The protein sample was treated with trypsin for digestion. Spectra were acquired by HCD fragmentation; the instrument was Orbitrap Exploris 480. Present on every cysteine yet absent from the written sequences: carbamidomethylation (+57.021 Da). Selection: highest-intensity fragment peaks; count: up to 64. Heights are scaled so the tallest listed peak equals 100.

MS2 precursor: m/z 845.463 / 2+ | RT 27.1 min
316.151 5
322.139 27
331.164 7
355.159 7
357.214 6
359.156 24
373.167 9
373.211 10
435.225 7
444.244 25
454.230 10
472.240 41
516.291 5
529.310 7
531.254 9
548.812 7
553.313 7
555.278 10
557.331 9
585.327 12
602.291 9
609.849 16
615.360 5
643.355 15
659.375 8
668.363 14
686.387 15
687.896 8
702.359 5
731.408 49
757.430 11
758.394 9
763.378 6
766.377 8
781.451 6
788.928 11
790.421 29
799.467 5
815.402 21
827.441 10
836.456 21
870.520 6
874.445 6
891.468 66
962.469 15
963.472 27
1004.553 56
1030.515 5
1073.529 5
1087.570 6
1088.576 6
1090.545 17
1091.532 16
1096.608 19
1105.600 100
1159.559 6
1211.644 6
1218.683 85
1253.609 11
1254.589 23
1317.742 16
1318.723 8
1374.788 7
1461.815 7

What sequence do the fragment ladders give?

Charge 2+ and m/z 845.463 put the neutral mass of the precursor at 1688.911 Da.

y series read C-terminus first; origin at water plus a proton (19.018):
y? 373.211: +354.193 = an open gap
y? 529.310: +156.099 = R
y? 643.355: +114.045 = N
y? 790.421: +147.066 = F
y? 891.468: +101.047 = T
y? 1004.553: +113.085 = L/I
y? 1105.600: +101.047 = T
y? 1218.683: +113.083 = L/I
y? 1374.788: +156.105 = a mass that would fit R, or G + V
y? 1461.815: +87.027 = S
The last y ion falls 228.10 short of MH+, which corresponds to a mass that would fit D + L/I, or E + V, or M + P, or N + N

From a start of one proton (1.007), the b ions read from the N-terminal end:
b? 316.151: +315.144 = an open gap
b? 373.167: +57.016 = G
b? 472.240: +99.073 = V
b? 585.327: +113.087 = L/I
b? 799.467: +214.140 = a mass that would fit L/I + T
b? 1317.742: +518.275 = an open gap
How far from the last b ion to MH+ minus water? 354.17 = an open gap

Sequence with mass gaps: <228.10>SGVLTLTFNR<354.193>. Any L could be I.

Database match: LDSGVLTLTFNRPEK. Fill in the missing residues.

The gap of 228.10 is LD, calculated 228.111.
The gap of 354.193 is PEK, calculated 354.190.
Whole peptide: calculated 1688.910 Da, measured 1688.911.

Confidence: firm
Peak identities: 373.211 y3; 529.310 y4; 643.355 y5; 790.421 y6; 891.468 y7; 1004.553 y8; 1105.600 y9; 553.313 y9 2+; 1218.683 y10; 609.849 y10 2+; 659.375 y11 2+; 1374.788 y12; 687.896 y12 2+; 1461.815 y13; 731.408 y13 2+; 788.928 y14 2+; 316.151 b3; 373.167 b4; 472.240 b5; 585.327 b6; 799.467 b8; 1317.742 b12; 874.445 y7-NH3; 1087.570 y9-H2O; 1088.576 y9-NH3; 355.159 b4-H2O; 454.230 b5-H2O; 668.363 b7-H2O; 781.451 b8-H2O; 444.244 a5; 557.331 a6; 836.456 prec-H2O 2+; 357.214 internal SGVL; 359.156 internal DSGV
Probably mixed in: TGYLYQFGGVASPDGR [z=2] - 322.139 b3; 435.225 b4; 531.254 y5; 602.291 y6; 815.402 y9; 962.469 y10